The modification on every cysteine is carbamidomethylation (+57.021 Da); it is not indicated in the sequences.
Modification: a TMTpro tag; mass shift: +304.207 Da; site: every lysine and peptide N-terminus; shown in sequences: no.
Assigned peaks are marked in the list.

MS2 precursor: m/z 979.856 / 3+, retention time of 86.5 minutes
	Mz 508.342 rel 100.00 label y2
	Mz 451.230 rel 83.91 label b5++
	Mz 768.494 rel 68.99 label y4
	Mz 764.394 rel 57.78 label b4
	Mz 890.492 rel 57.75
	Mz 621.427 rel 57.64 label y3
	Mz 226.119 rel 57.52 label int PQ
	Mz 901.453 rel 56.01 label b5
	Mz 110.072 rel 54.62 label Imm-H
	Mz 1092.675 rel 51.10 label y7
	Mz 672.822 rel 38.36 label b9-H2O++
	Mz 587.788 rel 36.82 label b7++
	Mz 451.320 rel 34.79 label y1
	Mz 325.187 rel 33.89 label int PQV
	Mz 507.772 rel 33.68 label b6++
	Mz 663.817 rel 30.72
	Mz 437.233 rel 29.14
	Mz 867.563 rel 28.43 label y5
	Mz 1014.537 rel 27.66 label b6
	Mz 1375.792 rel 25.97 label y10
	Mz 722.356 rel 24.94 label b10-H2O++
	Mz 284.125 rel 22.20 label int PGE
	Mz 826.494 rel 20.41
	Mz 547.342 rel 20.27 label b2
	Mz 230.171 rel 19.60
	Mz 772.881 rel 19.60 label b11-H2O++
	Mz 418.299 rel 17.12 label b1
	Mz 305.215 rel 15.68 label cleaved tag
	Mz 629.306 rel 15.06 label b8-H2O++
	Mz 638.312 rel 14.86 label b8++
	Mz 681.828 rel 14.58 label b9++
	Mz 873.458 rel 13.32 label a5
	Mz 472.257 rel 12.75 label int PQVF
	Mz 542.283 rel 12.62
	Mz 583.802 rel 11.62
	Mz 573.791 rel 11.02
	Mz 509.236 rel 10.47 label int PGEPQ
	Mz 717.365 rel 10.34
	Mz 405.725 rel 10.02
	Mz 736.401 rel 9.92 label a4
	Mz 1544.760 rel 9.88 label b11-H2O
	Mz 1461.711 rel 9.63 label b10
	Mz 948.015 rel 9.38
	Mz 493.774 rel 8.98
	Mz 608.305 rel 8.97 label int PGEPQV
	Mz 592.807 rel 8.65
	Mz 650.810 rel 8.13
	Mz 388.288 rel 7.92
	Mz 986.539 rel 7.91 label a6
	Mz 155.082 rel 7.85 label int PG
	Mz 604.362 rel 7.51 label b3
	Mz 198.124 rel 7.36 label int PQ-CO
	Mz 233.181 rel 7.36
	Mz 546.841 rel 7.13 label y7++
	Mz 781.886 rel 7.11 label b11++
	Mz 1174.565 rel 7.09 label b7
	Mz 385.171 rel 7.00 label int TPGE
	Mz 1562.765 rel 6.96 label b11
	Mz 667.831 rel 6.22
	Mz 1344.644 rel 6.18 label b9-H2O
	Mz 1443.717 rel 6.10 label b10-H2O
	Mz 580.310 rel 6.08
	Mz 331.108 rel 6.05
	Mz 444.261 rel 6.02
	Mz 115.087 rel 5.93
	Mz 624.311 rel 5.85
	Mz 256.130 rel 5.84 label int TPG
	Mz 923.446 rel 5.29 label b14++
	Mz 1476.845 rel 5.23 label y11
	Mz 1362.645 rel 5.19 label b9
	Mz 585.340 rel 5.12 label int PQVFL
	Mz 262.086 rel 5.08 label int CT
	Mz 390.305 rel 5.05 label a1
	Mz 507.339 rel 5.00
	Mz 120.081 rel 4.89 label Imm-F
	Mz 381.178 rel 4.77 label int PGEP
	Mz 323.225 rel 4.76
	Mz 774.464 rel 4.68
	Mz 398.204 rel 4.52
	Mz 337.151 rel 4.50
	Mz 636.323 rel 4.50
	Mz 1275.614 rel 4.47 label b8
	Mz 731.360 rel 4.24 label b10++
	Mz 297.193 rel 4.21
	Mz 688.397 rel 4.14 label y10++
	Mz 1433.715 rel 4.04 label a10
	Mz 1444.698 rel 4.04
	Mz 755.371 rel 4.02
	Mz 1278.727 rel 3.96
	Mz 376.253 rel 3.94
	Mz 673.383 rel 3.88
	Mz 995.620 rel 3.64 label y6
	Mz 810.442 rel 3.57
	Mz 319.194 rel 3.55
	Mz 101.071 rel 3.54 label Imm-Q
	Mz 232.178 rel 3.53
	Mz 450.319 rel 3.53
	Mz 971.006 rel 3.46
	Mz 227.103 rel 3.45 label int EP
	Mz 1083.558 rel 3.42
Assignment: IEGCHICTSVTPGEPQVFLGK
Probability: 0.99
Alternatives: none close
Modifications: only the fixed ones
Formula: C117[13C]14H211N29[15N]4O38S2
Explained intensity: 77%
Backbone bonds with an ion: 18 of 20
Protein's organism: Homo sapiens
Observed mass: 2936.546 Da

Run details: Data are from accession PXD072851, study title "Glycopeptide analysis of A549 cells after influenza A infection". Host proteins cross-linked to influenza A haemagglutinin were knocked down by siRNA in A549 cells, and the effect on the host proteome and on haemagglutinin glycosylation after infection was measured. Full proteome and glycopeptide-enriched samples were TMT-labelled, pooled and pre-fractionated before LC-MS/MS; these runs are full-proteome fractions of one TMT set. Sample conditions: organism: Homo sapiens; influenza A virus; strain: A549; material: cells; fraction: F14. Digestion enzyme: trypsin. Precursors were fragmented using HCD.